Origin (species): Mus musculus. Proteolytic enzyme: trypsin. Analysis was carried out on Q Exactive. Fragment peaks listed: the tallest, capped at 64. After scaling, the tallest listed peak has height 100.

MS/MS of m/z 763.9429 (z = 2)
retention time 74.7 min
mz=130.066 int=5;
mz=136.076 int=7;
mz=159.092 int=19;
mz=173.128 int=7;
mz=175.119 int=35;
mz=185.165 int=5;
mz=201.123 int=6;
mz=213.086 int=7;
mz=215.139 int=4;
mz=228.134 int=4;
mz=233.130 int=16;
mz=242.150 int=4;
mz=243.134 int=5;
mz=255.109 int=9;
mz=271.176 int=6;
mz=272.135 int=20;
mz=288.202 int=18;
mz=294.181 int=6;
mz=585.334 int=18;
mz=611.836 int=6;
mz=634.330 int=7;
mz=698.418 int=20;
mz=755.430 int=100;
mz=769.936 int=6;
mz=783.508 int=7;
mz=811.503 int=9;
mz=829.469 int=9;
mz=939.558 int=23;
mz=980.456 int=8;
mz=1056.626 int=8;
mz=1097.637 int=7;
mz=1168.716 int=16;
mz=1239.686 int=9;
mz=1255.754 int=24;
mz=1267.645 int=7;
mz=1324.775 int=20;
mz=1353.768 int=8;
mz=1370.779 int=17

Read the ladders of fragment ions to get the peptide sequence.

At charge 2+, a precursor m/z of 763.9429 gives a neutral mass of 1525.871 Da.

Here is the y series, read from the C-terminus and starting from water plus a proton (19.018):
y1 175.119: +156.101 = R
y2 288.202: +113.083 = L/I
y? 829.469: +541.267 = a gap (residues unknown)
y? 1168.716: +339.247 = a gap (residues unknown)
y? 1255.754: +87.038 = S
y? 1370.779: +115.025 = D
Between the last y ion and the whole peptide (MH+): 156.10 = R

For the b series, read from the N-terminus and start from a proton (1.007):
b2 272.135: +271.128 = a gap that could be D + R
b? 585.334: +313.199 = a gap (residues unknown)
b? 698.418: +113.084 = L/I
b? 811.503: +113.085 = L/I
b? 939.558: +128.055 = Q
b? 1239.686: +300.128 = a gap that could be H + Y, or N + W
Gap from the last b ion to MH+ - H2O: 269.18 = a gap that could be L/I + R

Between the cleavages of b 585.334 and y 1168.716, by the precursor mass: 226.16 = maybe L/I + L/I

Reading, N- to C-terminus: RDS[226.16]LLQ[300.128]LR (unresolved stretches are given as masses). Any L could be I.

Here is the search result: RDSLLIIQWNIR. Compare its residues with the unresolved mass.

- LL: calculated 226.168, observed 226.16
- WN: calculated 300.122, observed 300.128
Its calculated mass is 1525.873 Da, and the precursor gives 1525.871.

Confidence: high, 99%
Peaks accounted for:
  159.09 Imm-W
  173.13 int(SL-CO)
  175.12 y_1
  201.12 int(SL)
  228.13 int(NI)
  242.15 int(IQ)
  255.11 b_2-NH3
  271.18 y_2-NH3
  272.14 b_2
  288.20 y_2
  585.33 b_5
  611.84 b_10-NH3(2+)
  698.42 b_6
  755.43 precursor-NH3(2+)
  783.51 a_7
  811.50 b_7
  829.47 y_6
  939.56 b_8
  1168.72 y_9
  1239.69 b_10
  1255.75 y_10
  1370.78 y_11